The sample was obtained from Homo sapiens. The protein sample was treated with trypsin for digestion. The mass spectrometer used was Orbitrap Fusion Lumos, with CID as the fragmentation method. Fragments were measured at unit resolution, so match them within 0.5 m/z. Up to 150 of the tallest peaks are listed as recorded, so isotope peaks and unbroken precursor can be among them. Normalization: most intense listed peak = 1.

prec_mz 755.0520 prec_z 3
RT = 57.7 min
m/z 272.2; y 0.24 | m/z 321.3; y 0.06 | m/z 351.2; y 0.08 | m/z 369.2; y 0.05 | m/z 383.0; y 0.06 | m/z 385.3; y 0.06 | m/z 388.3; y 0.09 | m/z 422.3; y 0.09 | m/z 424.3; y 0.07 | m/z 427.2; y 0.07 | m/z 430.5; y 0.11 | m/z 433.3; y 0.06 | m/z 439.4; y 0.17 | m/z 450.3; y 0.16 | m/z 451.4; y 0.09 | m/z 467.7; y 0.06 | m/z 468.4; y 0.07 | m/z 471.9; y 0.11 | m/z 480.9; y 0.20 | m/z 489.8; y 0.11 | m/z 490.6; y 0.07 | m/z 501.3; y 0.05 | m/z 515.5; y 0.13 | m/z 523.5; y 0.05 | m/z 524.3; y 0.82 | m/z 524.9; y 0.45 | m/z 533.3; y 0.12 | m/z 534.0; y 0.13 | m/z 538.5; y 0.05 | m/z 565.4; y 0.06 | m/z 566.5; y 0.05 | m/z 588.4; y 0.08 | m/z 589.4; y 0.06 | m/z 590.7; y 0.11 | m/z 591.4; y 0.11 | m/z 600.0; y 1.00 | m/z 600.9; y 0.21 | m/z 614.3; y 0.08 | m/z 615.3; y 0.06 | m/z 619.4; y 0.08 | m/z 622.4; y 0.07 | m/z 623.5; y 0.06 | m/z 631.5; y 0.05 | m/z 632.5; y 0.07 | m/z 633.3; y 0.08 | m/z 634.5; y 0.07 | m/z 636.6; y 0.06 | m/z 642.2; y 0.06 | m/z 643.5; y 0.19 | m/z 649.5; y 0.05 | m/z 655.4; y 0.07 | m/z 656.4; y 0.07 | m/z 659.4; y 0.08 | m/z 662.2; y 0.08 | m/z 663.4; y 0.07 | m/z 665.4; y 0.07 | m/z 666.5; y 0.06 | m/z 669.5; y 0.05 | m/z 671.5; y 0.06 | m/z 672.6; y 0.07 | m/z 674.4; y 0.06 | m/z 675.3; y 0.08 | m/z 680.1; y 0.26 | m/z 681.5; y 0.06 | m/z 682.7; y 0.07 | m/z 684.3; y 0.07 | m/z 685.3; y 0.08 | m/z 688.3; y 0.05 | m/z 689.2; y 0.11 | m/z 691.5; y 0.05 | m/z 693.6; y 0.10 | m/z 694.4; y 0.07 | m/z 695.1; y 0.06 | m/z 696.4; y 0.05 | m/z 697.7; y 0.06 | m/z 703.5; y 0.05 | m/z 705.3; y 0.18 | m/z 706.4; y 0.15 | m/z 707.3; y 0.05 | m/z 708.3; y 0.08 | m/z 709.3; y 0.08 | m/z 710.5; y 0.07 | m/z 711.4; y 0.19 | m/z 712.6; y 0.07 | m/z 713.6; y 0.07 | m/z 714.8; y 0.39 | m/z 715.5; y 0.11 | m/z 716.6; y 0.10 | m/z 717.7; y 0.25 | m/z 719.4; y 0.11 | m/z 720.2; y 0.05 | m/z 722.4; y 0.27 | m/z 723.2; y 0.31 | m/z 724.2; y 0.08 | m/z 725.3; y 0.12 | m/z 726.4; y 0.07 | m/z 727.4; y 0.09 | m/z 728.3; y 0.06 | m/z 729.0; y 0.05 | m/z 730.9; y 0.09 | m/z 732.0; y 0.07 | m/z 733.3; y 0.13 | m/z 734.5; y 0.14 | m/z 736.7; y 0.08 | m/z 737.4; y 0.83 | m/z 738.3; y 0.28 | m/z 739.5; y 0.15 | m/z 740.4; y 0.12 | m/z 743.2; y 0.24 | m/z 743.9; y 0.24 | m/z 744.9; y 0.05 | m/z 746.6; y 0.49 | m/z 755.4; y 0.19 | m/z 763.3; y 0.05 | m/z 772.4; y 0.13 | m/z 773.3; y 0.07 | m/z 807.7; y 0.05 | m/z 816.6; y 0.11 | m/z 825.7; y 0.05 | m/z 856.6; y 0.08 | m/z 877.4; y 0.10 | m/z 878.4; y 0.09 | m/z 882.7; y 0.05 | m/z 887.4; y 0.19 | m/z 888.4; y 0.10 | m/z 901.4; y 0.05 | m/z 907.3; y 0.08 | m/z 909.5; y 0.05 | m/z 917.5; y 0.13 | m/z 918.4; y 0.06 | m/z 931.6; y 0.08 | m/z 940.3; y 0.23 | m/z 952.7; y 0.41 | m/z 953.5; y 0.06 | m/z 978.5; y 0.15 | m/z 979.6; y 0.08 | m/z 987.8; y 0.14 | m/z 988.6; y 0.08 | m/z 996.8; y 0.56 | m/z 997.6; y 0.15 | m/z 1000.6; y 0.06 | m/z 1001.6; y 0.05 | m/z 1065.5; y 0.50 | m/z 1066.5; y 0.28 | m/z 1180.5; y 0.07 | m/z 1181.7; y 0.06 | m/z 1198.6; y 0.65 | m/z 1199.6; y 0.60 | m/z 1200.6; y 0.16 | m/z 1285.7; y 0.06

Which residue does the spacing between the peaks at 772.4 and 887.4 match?
The gap comes to 115.0. The residue that fits is aspartate (D), residue mass 115.0.

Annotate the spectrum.
m/z 600.0: y11++
m/z 737.4: b11-H2O++
m/z 1198.6: y11
m/z 1199.6: y11 isotope
m/z 996.8: b16++
m/z 1065.5: b7
m/z 746.6: b11++
m/z 1066.5: b7 isotope
m/z 272.2: y2
m/z 940.3: b15++
m/z 643.5: y12++
m/z 887.4: y8
m/z 439.4: b5++
m/z 978.5: b6
m/z 772.4: y7
m/z 533.3: b7++
m/z 689.2: b10++
m/z 816.6: b13-H2O++
m/z 489.8: b6++
m/z 877.4: b5
m/z 888.4: y8 isotope
m/z 979.6: b6 isotope
m/z 614.3: y5
m/z 773.3: y7 isotope
m/z 1000.6: y9
m/z 1285.7: y12
m/z 385.3: y3
m/z 1001.6: y9 isotope

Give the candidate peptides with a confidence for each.
[Acetyl]-ATDDK[TMTpro]TSPTLDSANDLPR
Conf.: 98%